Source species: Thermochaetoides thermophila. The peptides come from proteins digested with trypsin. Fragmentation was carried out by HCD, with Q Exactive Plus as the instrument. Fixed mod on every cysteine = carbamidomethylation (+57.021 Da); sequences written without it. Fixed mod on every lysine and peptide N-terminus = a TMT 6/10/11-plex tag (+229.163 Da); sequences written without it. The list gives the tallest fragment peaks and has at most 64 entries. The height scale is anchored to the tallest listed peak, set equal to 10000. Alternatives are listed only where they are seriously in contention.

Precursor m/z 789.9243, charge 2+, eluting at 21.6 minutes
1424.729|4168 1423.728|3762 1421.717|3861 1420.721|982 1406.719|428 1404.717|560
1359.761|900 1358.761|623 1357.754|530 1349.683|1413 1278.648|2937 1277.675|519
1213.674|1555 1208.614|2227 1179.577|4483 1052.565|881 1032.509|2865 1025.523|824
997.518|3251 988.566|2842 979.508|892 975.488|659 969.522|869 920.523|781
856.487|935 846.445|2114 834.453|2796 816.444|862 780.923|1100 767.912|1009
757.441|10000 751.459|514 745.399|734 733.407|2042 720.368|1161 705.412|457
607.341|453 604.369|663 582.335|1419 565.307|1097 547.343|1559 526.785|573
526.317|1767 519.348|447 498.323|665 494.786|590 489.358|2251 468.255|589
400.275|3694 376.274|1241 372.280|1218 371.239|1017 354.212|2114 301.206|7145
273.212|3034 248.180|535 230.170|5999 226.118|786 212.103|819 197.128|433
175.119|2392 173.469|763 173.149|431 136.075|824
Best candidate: AVFGETYPNPVR, 99%
Molecular formula: C70[13C]4H112N17[15N]O20; Theoretical neutral mass: 1577.8405 Da; Matched intensity: 57%; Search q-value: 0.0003; Source protein: Alanine--tRNA ligase (ALA1, G0SF58); Position in protein: 825-836; Measured neutral mass: 1577.834 Da; Order not shown by the fragments: P8-N9, P10-V11
Ions assigned:
* 136.08 = immonium Y
* 175.12 = y1
* 197.13 = PV internal
* 212.10 = PN internal
* 230.17 = cleaved tag
* 273.21 = a1
* 301.21 = b1
* 354.21 = y3-NH3
* 371.24 = y3
* 372.28 = a2
* 400.28 = b2
* 468.26 = y4-NH3
* 519.35 = a3
* 547.34 = b3
* 565.31 = y5-NH3
* 582.34 = y5
* 604.37 = b4
* 705.41 = a5
* 733.41 = b5
* 745.40 = y6
* 780.92 = p-H2O^2
* 816.44 = b6-H2O
* 834.45 = b6
* 846.45 = y7
* 969.52 = a7
* 975.49 = y8
* 979.51 = b7-H2O
* 997.52 = b7
* 1032.51 = y9
* 1179.58 = y10
* 1208.61 = b9
* 1278.65 = y11
Looks chimeric with: APQPGM[Oxidation]FDLK (2+, m/z 789.44): y1 376.27, y2 489.36, b3 526.32, y4 751.46, y7 1052.57, y9 1277.68